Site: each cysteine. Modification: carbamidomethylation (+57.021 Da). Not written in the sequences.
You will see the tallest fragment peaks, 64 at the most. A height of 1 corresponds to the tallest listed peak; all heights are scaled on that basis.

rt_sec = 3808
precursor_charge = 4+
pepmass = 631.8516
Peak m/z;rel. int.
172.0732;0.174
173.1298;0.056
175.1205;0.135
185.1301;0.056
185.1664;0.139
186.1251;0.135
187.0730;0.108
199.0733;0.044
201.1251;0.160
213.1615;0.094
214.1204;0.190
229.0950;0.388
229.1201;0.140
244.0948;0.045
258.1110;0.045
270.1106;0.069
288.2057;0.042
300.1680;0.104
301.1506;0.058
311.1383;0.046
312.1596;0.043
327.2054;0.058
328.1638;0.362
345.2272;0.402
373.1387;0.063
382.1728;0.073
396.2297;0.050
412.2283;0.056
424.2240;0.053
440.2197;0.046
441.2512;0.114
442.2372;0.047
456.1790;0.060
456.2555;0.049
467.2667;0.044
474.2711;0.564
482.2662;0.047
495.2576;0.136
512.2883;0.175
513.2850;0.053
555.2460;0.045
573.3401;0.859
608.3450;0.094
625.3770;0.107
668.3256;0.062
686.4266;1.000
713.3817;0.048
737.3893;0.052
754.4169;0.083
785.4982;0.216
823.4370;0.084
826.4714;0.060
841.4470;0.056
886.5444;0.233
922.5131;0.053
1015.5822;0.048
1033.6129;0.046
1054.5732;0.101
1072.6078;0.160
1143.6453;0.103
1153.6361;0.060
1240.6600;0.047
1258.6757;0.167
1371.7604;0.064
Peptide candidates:
* NGGVIALESVNVIDAGETVLVEGLR | 99%
Formula: C109H186N30O38
Protein: Probable N-acetyltransferase 16 (NAT16, Q8N8M0)
Residues: 101-125
Neutral mass: 2523.377 Da
Peak labels: y1 = 175.12, y2 = 288.21, y3 = 345.23, y4 = 474.27, y5 = 573.34, y6 = 686.43, y7 = 785.50, y8 = 886.54, y9 = 1015.58, y10 = 1072.61, y11 = 1143.65, y12 = 1258.68, y13 = 1371.76, b2 = 172.07, b3 = 229.10, b4 = 328.16, b5 = 441.25, b6 = 512.29, b7 = 625.38, b8 = 754.42, b9 = 841.45, b12 = 1153.64, y4-H2O = 456.26, y12-H2O = 1240.66, b4-NH3 = 311.14, b5-NH3 = 424.22, b6-NH3 = 495.26, b7-NH3 = 608.35, b8-NH3 = 737.39, b9-H2O = 823.44, b10-H2O = 922.51, a4 = 300.17, internal TV-CO = 173.13, internal IA = 185.13, internal VI-CO = 185.17, internal VN-CO = 186.13, internal DA = 187.07, internal TV = 201.13, internal VI = 213.16, internal VN = 214.12, internal ID = 229.12, internal DAG = 244.09, internal AGE = 258.11, internal SVN = 301.15, internal NVI = 327.21, internal DAGE = 373.14, internal NVID = 442.24

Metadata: Organism(s): Homo sapiens. The digestion used trypsin. Fragmentation: HCD.